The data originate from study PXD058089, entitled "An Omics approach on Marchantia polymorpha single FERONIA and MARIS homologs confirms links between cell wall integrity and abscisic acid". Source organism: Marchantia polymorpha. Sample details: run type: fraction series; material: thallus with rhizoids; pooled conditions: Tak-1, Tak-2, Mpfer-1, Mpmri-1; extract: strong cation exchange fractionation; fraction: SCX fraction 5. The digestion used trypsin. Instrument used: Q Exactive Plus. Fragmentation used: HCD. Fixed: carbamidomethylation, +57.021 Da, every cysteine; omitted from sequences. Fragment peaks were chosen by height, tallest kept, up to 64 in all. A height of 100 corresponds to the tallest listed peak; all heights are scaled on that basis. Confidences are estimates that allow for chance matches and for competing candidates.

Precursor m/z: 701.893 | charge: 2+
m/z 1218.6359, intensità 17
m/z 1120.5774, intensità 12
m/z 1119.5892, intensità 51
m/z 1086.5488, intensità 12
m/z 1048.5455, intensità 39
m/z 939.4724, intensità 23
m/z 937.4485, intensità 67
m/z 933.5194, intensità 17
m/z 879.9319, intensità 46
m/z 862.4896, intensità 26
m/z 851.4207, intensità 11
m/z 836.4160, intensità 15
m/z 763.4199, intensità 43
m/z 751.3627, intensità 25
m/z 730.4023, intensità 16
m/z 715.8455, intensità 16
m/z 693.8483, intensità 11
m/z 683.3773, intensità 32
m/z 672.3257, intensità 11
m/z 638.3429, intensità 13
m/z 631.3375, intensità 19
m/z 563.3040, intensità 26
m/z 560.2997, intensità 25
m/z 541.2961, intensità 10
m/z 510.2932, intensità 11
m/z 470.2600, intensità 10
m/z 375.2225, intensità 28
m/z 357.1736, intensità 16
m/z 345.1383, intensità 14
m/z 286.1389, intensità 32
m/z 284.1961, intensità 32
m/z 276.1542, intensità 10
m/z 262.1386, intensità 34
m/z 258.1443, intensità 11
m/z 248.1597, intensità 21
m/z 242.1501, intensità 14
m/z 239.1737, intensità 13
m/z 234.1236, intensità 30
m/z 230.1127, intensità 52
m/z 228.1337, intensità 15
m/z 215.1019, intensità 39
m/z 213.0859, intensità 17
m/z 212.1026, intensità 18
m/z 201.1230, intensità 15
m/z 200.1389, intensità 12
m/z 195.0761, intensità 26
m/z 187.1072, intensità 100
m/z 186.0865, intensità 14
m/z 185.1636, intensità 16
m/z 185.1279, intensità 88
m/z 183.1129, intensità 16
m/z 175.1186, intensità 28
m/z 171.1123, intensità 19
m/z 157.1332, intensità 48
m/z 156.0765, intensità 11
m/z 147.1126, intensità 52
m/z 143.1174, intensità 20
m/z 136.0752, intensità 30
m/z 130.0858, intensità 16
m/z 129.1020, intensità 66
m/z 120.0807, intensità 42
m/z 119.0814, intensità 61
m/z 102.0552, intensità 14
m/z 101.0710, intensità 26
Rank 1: ALVADAVTVSTVEK - firm
Chemical formula: C61H107N15O22 | Bond coverage: 10 of 13 | Protein match: C2H2-type domain-containing protein (AXG93_2294s1380, A0A176WEI8) | Species: Marchantia polymorpha | Residues the ladder does not order: A1-L2, T8-V9, S10-T11
Peak annotations: [(102.0552, "E immonium"), (129.1020, "y1-18"), (130.0858, "y1-17"), (147.1126, "y1"), (157.1332, "a2"), (185.1279, "b2"), (258.1443, "y2-18"), (276.1542, "y2"), (284.1961, "b3"), (286.1389, "int VAD"), (357.1736, "int VADA"), (375.2225, "y3"), (470.2600, "b5"), (541.2961, "b6"), (560.2997, "y11^2"), (563.3040, "y5"), (763.4199, "y7"), (862.4896, "y8"), (933.5194, "y9"), (1048.5455, "y10"), (1119.5892, "y11"), (1218.6359, "y12")]